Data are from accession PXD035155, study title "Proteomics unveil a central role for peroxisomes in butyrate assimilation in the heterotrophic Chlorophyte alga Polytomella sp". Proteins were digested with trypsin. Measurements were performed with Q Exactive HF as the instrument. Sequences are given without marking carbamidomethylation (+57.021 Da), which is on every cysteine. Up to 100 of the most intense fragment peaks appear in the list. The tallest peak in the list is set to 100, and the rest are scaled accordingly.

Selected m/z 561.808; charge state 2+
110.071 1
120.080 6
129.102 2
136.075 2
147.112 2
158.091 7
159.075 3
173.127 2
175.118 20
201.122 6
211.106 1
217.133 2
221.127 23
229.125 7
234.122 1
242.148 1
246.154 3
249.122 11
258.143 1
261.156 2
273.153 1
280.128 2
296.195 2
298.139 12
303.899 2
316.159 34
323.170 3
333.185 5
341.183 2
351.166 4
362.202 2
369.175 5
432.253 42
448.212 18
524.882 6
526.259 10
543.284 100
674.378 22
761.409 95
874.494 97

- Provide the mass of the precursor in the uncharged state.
  Computed: 1121.601 Da. Method: (m/z − 1.00728) × 2.

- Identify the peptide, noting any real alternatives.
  {"TFLSLLGSER": 0.98}

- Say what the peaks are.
  y1 = 175.118 | y4 = 448.212 | y6 = 674.378 | y7 = 761.409 | y8 = 874.494 | b2 = 249.122 | b3 = 362.202 | y1-17 = 158.091 | y5-18 = 543.284 | a2 = 221.127 | internal-LS-28 = 173.127 | internal-LS = 201.122 | internal-LGS = 258.143 | internal-FL = 261.156 | immonium F = 120.080

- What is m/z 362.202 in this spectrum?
  For m/z 362.202, the assignment is b3: the first 3 residues (TFL), charge 1+.

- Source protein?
  TOG domain-containing protein (PPAR00522_LOCUS19826, A0A7S0VRT2, Polytomella parva), residues 173 to 182; the same sequence is also encoded elsewhere (other genes: 1).